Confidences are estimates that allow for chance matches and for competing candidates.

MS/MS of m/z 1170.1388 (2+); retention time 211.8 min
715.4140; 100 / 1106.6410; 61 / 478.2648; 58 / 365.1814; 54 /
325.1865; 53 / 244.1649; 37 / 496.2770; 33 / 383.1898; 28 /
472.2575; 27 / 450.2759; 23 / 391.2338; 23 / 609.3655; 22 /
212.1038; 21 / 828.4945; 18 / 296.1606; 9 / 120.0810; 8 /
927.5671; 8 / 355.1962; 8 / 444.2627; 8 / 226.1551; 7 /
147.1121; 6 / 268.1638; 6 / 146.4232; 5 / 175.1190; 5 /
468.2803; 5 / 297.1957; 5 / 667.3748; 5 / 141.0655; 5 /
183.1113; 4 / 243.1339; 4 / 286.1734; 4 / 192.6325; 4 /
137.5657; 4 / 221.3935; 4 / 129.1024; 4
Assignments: 147.1121 [y1+] | 244.1649 [y2+] | 391.2338 [y3+] | 715.4140 [y6+] | 828.4945 [y7+] | 927.5671 [y8+] | 296.1606 [b3+] | 383.1898 [b4+] | 496.2770 [b5+] | 609.3655 [b6+] | 129.1024 [y1-H2O+] | 226.1551 [y2-H2O+] | 365.1814 [b4-H2O+] | 478.2648 [b5-H2O+] | 268.1638 [a3+] | 355.1962 [a4+] | 468.2803 [a5+] | 212.1038 [int(PN)] | 243.1339 [int(LE)] | 325.1865 [int(IPN)] | 472.2575 [int(PNLF)] | 120.0810 [imm F]
Ranking:
  [-17.0265]-QLASLLEGTSDQSVVIPNLFPK, very likely, 90%
Mods: cyclisation to pyroglutamate on the N-terminus; Formula: C106H171N25O34; Calculated mass: 2338.2420 Da; Mass error: +9.0 ppm; Explained intensity: 80%; Bond coverage: 10 of 21; Order not shown by the fragments: Q1-A3, E7-V14, P17-L19

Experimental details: Species sampled: Homo sapiens. Sample conditions: material: breast tumour tissue (FFPE) spiked with super-SILAC mix. Protein cleavage by trypsin. Precursor fragmentation: HCD.